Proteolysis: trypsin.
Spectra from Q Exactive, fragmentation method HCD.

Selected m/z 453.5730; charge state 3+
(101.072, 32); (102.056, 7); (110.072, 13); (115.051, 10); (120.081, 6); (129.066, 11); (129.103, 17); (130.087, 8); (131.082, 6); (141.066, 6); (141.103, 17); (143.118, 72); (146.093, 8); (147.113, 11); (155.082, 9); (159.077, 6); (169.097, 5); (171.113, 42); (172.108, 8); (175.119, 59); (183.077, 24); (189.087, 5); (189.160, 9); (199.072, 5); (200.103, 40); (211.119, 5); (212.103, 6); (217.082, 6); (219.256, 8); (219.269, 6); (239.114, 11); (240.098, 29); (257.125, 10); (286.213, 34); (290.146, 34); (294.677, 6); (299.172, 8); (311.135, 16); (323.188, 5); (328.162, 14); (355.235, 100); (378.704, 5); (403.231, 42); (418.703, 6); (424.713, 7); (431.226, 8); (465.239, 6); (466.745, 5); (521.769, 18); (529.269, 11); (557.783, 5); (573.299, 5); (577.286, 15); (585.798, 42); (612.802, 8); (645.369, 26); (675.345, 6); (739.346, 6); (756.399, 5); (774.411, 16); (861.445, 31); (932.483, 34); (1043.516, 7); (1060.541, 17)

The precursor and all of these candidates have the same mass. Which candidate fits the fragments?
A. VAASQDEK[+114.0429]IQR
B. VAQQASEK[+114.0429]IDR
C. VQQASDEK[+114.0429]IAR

B
Number of matched b and y ions: 2 for A, 13 for B and 3 for C.

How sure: secure, 99%
Labelled peaks: 101.072 -> imm(Q), 102.056 -> imm(E), 131.082 -> int. AS-28, 141.066 -> int. AS-18, 143.118 -> a2, 159.077 -> int. AS, 171.113 -> b2, 172.108 -> int. AQ-28, 175.119 -> y1, 189.087 -> int. SE-28, 199.072 -> int. SE-18, 200.103 -> int. AQ, 217.082 -> int. SE, 257.125 -> int. QQ, 290.146 -> y2, 299.172 -> b3, 323.188 -> y4^2, 328.162 -> int. AQQ, 378.704 -> y5-18^2, 403.231 -> y3, 431.226 -> y6^2, 466.745 -> y7^2, 521.769 -> y8-18^2, 585.798 -> y9-18^2, 645.369 -> y4, 756.399 -> y5-18, 774.411 -> y5, 861.445 -> y6, 932.483 -> y7, 1043.516 -> y8-17, 1060.541 -> y8